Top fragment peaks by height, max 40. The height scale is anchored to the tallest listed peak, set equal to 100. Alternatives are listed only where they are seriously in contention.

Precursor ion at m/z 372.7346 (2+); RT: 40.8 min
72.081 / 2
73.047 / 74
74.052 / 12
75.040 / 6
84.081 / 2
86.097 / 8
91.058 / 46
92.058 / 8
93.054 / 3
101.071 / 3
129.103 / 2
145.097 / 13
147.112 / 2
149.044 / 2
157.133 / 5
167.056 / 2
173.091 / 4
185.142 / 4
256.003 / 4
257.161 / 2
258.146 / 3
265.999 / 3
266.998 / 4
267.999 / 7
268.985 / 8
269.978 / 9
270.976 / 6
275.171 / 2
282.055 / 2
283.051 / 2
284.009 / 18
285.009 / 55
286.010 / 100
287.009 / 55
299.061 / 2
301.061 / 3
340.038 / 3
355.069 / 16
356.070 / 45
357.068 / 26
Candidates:
- TAALLQK: strong
Precursor mass error: +0.7 ppm; Intensity explained: 7%; Cleavages seen: 3 of 6; Species: Streptococcus pneumoniae; Stretches of unproven order: T1-A2, A3-L5
Peak annotations:
  84.081 imm. K-NH3
  86.097 imm. L/I
  101.071 imm. Q
  129.103 y1-H2O
  145.097 a2
  147.112 y1
  173.091 b2
  257.161 y2-H2O
  258.146 y2-NH3
  275.171 y2

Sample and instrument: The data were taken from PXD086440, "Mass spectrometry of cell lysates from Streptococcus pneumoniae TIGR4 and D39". The study's record names Streptococcus pneumoniae TIGR4 and Streptococcus pneumoniae D39. Protease used: trypsin. Data were collected on Q Exactive HF.